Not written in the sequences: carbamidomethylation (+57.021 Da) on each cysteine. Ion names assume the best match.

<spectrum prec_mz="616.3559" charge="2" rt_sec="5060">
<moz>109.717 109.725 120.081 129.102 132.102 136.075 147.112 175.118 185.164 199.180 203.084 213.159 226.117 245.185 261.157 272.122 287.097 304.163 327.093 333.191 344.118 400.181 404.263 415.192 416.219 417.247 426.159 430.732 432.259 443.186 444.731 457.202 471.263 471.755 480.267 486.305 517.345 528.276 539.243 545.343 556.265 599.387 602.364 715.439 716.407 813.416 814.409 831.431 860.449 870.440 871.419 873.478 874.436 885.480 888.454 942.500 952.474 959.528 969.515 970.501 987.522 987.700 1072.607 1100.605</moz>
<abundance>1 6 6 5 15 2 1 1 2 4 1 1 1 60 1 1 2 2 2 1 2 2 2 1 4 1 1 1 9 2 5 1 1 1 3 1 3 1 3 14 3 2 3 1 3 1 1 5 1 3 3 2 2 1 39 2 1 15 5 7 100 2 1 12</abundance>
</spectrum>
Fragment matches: 132.102 -> y1 +L, 245.185 -> y2 +L, 333.191 -> b3 +KGF, 432.259 -> b4 +V, 545.343 -> b5 +I, 602.364 -> b6 +G, 716.407 -> b7 +N, 831.431 -> b8 +D, 416.219 -> b8^2+, 888.454 -> b9 +G, 444.731 -> b9^2+, 987.522 -> b10 +V, 1100.605 -> b11 +L, 813.416 -> b8-H2O, 814.409 -> b8-NH3, 870.440 -> b9-H2O, 969.515 -> b10-H2O, 970.501 -> b10-NH3, 404.263 -> a4, 517.345 -> a5, 959.528 -> a10, 1072.607 -> a11, 185.164 -> internal VI-CO, 213.159 -> internal VI, 272.122 -> internal DGV, 287.097 -> internal GND, 304.163 -> internal GFV, 344.118 -> internal GNDG, 400.181 -> internal IGND, 417.247 -> internal GFVI, 120.081 -> F immonium
Suggested sequence: KGFVIGNDGVLL
Probability: 99%
Lower-ranked matches: -
Modified residues: none
Calculated monoisotopic mass: 1230.6972 Da
Precursor error: +0.0 ppm
Intensity explained: 84%
Source protein: Photosynthesis system II assembly factor Ycf48/Hcf136-like domain-containing protein (AXG93_2278s1110, A0A176WI58)

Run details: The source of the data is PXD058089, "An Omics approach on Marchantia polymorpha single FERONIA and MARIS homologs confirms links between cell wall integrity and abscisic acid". Source organism: Marchantia polymorpha. The sample: run type: fraction series; material: thallus with rhizoids; pooled conditions: Tak-1, Tak-2, Mpfer-1, Mpmri-1; extract: strong cation exchange fractionation; fraction: SCX fraction 8. The peptides result from digestion with trypsin. Spectra were recorded on Q Exactive Plus using HCD fragmentation.